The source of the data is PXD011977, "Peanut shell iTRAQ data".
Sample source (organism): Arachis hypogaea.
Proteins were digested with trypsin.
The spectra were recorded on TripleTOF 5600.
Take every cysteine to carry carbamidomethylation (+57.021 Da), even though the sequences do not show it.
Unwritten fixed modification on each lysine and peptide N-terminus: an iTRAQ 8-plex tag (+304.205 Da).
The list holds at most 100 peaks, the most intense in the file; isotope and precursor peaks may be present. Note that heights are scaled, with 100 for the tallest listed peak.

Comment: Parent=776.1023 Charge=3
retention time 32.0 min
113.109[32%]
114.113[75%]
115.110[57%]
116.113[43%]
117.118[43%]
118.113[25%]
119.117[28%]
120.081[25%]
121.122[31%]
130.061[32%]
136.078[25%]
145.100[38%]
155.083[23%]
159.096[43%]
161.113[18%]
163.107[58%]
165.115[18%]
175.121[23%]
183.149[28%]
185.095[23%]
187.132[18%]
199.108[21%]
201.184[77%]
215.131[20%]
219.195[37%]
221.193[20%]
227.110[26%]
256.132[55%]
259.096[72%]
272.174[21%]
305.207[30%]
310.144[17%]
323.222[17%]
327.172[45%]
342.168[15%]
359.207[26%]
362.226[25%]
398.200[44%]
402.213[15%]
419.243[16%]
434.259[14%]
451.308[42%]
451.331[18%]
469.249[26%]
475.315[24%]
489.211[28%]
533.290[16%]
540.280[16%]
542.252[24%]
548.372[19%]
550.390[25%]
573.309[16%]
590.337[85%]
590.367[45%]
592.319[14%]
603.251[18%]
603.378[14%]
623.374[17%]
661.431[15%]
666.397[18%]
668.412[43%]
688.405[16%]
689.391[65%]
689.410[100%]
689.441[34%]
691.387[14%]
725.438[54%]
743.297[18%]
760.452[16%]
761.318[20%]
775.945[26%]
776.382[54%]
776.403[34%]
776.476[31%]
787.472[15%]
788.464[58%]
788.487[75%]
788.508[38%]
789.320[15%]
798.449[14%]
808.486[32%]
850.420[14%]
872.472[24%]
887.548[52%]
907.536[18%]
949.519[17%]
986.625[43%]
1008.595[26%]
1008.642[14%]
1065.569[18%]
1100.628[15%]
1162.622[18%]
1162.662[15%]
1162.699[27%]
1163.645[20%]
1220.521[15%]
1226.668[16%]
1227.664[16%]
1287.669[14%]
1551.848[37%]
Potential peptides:
1. GLDVVVVNPGTVM[Oxidation]GPVISPR 0.99
Mods: oxidation on M13 | Formula: C96[13C]7H176N27[15N]O30S | Theoretical neutral mass: 2325.3033 Da | Share of listed intensity explained: 32% | Neutral mass: 2325.285 Da | Stretches of unproven order: G1-L2, D3-V4, P9-V12, P15-I17
Peak assignments: 113.11 -> reporter, 114.11 -> reporter, 115.11 -> reporter, 116.11 -> reporter, 117.12 -> reporter, 118.11 -> reporter, 119.12 -> reporter, 121.12 -> reporter, 175.12 -> y1, 256.13 -> internal-PGT, 272.17 -> y2, 359.21 -> y3, 475.32 -> b2, 668.41 -> y6, 689.41 -> b4, 725.44 -> y7, 788.49 -> b5, 872.47 -> y8, 887.55 -> b6, 907.54 -> y9-64, 986.63 -> b7, 1008.60 -> y10-64, 1162.66 -> y12-64, 1226.67 -> y12, 1227.66 -> y12 iso1